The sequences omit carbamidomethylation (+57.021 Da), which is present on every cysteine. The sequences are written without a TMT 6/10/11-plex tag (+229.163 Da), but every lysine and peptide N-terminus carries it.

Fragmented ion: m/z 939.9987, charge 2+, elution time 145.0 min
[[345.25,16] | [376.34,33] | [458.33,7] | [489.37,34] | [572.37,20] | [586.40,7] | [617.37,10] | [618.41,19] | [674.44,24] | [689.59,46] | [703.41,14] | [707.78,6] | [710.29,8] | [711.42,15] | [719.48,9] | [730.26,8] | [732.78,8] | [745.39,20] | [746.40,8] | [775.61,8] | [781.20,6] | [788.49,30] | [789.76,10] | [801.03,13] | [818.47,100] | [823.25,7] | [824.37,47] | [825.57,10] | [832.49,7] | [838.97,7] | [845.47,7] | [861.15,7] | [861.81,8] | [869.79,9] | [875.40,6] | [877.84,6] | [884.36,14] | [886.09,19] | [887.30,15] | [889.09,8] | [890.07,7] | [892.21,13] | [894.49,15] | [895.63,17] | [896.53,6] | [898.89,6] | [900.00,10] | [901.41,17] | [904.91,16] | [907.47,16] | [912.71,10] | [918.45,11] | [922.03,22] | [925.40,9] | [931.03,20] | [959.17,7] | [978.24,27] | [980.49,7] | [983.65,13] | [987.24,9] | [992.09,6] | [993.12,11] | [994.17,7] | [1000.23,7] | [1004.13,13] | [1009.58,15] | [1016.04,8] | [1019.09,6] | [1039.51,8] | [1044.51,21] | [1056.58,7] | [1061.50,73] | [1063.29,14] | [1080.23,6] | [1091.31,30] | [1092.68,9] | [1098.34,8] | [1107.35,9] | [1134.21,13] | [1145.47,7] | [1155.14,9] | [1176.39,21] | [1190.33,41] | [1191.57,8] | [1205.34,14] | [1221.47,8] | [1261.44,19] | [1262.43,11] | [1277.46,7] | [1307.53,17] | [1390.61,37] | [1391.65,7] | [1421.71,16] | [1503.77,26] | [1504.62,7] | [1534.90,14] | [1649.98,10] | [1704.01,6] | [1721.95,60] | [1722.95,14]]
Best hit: DLNMDCIVAEIK
Assignment confidence: probable
Molecular formula: C75[13C]8H141N17[15N]2O25S2
Precursor error: -8.9 ppm
Bonds covered: 11 of 11
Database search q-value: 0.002
Protein match: Keratin, type II cuticular Hb3 (KRT83, P78385)
Taxon: Homo sapiens
Marked peaks: b1 at 345.25 | y1 at 376.34 | b2 at 458.33 | y2 at 489.37 | b3 at 572.37 | y3 at 618.41 | y4 at 689.59 | b4 at 703.41 | y10 2+ at 711.42 | y5 at 788.49 | b5 at 818.47 | y6 at 901.41 | precursor-H2O 2+ at 931.03 | b6 at 978.24 | y7-NH3 at 1044.51 | y7 at 1061.50 | b7 at 1091.31 | y8 at 1176.39 | b8 at 1190.33 | b9 at 1261.44 | b9 13C at 1262.43 | y9 at 1307.53 | b10 at 1390.61 | b10 13C at 1391.65 | y10 at 1421.71 | b11 at 1503.77 | b11 13C at 1504.62 | y11 at 1534.90

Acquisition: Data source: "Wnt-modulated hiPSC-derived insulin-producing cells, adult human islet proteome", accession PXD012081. The sample under study is from Homo sapiens. The sample: run type: fraction series; material: hiPSC-derived pancreatic endocrine cells and adult pancreatic islets (mixed in TMT pool); extract: basic pH reversed-phase peptide fraction. The peptides come from proteins digested with trypsin. Spectra were acquired by CID fragmentation; the instrument was Orbitrap Fusion. MS2 resolution: low (0.5 m/z tolerance).